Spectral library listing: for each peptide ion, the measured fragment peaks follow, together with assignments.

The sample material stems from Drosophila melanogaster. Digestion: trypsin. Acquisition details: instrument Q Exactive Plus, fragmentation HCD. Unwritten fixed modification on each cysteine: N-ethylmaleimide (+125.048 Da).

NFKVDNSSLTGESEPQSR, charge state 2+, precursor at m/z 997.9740
175.119 13.4 <y(1)>, 198.379 6.0, 224.188 15.1, 234.124 27.3 <a(2)>, 236.822 5.9
240.273 6.9, 255.477 6.7, 262.118 19.4 <b(2)>, 276.171 11.9 <int FK>, 296.269 6.3
311.814 6.4, 322.644 7.5, 349.937 5.9, 372.203 8.2 <b(3)-H2O>, 373.187 13.0 <b(3)-NH3>
390.214 18.0 <b(3)>, 471.271 8.4 <b(4)-H2O>, 472.257 6.7 <b(4)-NH3>, 487.262 81.7 <y(4)>, 489.282 59.9 <b(4)>
604.308 24.8 <b(5)>, 703.337 26.7 <y(6)>, 713.108 8.9, 718.351 12.0 <b(6)>, 745.052 8.6
758.672 8.7, 851.345 7.1, 867.417 55.0, 889.402 30.3 <y(8)>, 946.450 9.6
980.453 9.6, 981.462 21.8, 987.487 8.3 <b(9)-H2O>, 988.971 27.9 <prec-H2O++>, 989.465 100.0 <prec-NH3++>
990.454 58.8 <y(9)>, 1005.505 10.3 <b(9)>, 1025.151 7.2, 1103.532 16.8 <y(10)>, 1106.555 10.1 <b(10)>
1190.563 41.9 <y(11)>, 1277.597 20.7 <y(12)>, 1292.615 10.4 <b(12)>, 1295.719 8.7, 1391.646 40.2 <y(13)>
1490.670 10.7 <b(14)-H2O>, 1506.667 78.5 <y(14)>, 1591.103 9.4, 1605.737 67.0 <b(15)>, 1607.724 12.2
1733.827 12.0, 2037.728 8.3
Reliability: 0.99

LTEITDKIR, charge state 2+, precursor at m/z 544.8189
84.045 6.7 <imm(E-H2O)>, 84.081 21.0 <imm(K-NH3)>, 86.097 100.0 <imm(L/I)>, 97.171 8.2, 101.071 8.5
102.055 11.1 <imm(E)>, 105.070 4.9, 110.072 11.8, 110.097 6.6, 120.081 9.2
121.065 7.5, 128.107 5.2, 129.055 5.5, 129.102 42.8, 130.086 7.8
136.076 7.8, 142.123 5.9, 143.118 3.9, 147.065 4.9, 147.113 18.5
159.113 4.7, 165.076 9.7, 169.134 4.5, 171.113 20.4, 173.129 5.5
175.119 21.1 <y(1)>, 185.165 4.3, 187.144 28.7 <a(2)>, 197.129 18.6 <b(2)-H2O>, 201.124 6.4
203.103 5.7 <int TE-CO>, 215.139 32.3 <b(2)>, 231.098 8.3 <int TE>, 260.197 4.2, 266.187 4.7
282.181 4.1, 288.203 5.0 <y(2)>, 320.055 4.0, 323.107 7.5, 326.170 20.9 <b(3)-H2O>
344.182 14.4 <b(3)>, 373.231 8.0 <y(6)++>, 401.675 15.1, 416.297 12.3 <y(3)>, 428.747 14.8 <y(7)-H2O++>
437.753 21.4 <y(7)++>, 477.247 8.0, 487.272 6.2, 488.278 48.6 <y(8)++>, 493.269 6.4
531.325 8.1 <y(4)>, 534.812 13.6, 535.814 15.2 <prec-H2O++>, 632.373 36.6 <y(5)>, 659.345 4.7
745.457 29.4 <y(6)>, 788.390 5.5, 802.429 8.2, 803.433 19.6, 874.498 40.0 <y(7)>
887.458 5.6, 974.491 7.3, 975.554 11.5 <y(8)>, 985.531 4.0
Reliability: 0.99